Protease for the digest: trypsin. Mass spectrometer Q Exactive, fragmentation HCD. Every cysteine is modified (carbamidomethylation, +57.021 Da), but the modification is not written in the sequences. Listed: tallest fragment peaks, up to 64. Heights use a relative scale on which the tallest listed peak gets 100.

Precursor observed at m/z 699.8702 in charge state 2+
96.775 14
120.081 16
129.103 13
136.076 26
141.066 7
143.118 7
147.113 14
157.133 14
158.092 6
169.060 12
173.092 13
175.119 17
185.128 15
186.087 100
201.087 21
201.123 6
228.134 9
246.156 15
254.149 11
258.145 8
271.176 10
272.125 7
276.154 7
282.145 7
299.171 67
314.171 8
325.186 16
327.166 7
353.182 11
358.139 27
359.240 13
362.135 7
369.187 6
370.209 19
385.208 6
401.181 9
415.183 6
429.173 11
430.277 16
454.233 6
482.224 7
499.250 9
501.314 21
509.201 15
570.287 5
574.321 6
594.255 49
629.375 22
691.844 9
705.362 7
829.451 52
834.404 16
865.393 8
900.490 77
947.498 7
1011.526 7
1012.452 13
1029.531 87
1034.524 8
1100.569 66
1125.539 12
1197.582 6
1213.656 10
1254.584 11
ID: ANLAEAEAQAALAR (very strong, 99%)
PTMs: none; Chemical formula: C58H99N19O21; Precursor mass error: -0.3 ppm; Backbone bonds with an ion: 11 of 13; Neutral mass: 1397.726 Da; Order taken from the database: A1-N2, E7-A8
Peak annotations:
b2	186.087
y10	1029.531
y9	900.490
b3	299.171
y11	1100.569
y8	829.451
y6	629.375
int. AE	201.087
y5	501.314
b4	370.209
y1	175.119
y4	430.277
y2	246.156
int. LA	185.128
int. LA-CO	157.133
y3	359.240
int. AE-CO	173.092
b2-NH3	169.060
b4-NH3	353.182
y12	1213.656
a3	271.176
int. NL	228.134
b5	499.250
int. LAE	314.171
b3-NH3	282.145
b5-NH3	482.224
int. AEA	272.125
y10-H2O	1011.526
a2	158.092
int. LAEA	385.208
b6	570.287